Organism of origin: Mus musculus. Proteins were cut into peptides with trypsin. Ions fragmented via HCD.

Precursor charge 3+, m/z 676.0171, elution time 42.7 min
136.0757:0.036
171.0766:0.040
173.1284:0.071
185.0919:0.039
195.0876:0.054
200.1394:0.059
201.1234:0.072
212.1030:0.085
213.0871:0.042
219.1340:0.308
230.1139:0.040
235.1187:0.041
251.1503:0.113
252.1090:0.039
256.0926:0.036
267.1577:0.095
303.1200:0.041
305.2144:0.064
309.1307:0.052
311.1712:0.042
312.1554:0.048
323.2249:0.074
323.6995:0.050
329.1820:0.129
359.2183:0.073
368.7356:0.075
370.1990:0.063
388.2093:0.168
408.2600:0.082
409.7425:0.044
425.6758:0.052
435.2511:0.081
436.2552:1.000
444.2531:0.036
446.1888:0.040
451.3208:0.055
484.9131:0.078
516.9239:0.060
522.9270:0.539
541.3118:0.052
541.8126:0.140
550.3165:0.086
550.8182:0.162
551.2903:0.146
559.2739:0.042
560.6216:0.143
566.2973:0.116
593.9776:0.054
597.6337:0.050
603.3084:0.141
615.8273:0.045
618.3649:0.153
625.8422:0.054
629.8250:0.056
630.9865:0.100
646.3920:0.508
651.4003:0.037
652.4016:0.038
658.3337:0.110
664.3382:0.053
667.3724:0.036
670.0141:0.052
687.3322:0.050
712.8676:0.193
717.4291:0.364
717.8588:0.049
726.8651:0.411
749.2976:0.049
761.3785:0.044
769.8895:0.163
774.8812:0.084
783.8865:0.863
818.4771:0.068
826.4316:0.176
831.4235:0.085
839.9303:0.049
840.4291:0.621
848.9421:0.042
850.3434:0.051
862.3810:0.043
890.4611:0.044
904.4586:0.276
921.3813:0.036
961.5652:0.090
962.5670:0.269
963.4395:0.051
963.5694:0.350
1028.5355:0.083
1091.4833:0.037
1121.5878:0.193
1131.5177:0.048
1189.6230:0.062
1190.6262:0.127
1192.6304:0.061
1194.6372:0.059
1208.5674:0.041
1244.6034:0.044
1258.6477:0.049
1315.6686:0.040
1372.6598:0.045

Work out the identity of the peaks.
int HG at 195.0876; y2-H2O at 201.1234; int QT-H2O at 212.1030; y2 at 219.1340; int QT at 230.1139; int HN at 252.1090; whole tag at 305.2144; int GHN at 309.1307; y3-H2O at 329.1820; a1 at 408.2600; b1 at 436.2552; int HGHN at 446.1888; b9++ at 629.8250; b3 at 646.3920; b10++ at 658.3337; p-H2O+++ at 670.0141; b4 at 717.4291; b11-H2O++ at 717.8588; b11++ at 726.8651; b12-H2O++ at 774.8812; b12++ at 783.8865; b5 at 818.4771; b13-H2O++ at 831.4235; b13++ at 840.4291; b14++ at 904.4586; b8 at 1121.5878; y11 at 1208.5674; b9 at 1258.6477; b10 at 1315.6686

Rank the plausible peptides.
#1 [+304.2071]-MPLATSTDHGHNLQTV: almost certain, 99%